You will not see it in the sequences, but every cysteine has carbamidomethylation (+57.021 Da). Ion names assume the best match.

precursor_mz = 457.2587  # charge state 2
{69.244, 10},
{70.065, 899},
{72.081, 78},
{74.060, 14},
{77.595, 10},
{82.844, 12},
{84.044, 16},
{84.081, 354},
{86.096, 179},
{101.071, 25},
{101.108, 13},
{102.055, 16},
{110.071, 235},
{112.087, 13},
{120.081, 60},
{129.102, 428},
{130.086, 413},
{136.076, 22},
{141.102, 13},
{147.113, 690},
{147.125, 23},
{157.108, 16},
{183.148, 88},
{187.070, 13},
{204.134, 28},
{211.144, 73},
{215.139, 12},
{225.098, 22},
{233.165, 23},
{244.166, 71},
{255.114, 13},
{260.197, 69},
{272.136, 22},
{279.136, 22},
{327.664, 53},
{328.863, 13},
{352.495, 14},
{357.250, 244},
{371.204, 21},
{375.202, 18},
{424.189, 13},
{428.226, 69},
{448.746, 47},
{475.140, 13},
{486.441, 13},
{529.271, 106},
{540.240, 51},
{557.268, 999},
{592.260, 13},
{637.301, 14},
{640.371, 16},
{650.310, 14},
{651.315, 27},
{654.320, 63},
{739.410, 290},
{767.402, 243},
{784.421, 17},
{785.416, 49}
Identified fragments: 147.113 is y1, 260.197 is y2, 357.250 is y3, 272.136 is b2, 371.204 is b3, 428.226 is b4, 557.268 is b5, 279.136 is b5++, 654.320 is b6, 327.664 is b6++, 767.402 is b7, 129.102 is y1-H2O, 130.086 is y1-NH3, 540.240 is b5-NH3, 375.202 is b7-H2O++, 529.271 is a5, 739.410 is a7, 448.746 is parent-NH3++, 183.148 is internal-PL-CO, 187.070 is internal-GE, 211.144 is internal-PL, 70.065 is imm P, 72.081 is imm V, 84.044 is imm E-H2O, 84.081 is imm K-NH3, 86.096 is imm L/I, 101.108 is imm K, 102.055 is imm E, 112.087 is imm R-NH3
Candidate: RDVGEPLK [confident, 99%]
Molecular formula: C39H68N12O13; Calculated monoisotopic mass: 912.5029 Da; Precursor mass error: -0.0 ppm; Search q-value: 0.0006; Order not shown by the fragments: R1-D2

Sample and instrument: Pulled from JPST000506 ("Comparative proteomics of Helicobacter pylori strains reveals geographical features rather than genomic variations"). Conditions of this sample: organism: Helicobacter pylori. The digestion used trypsin.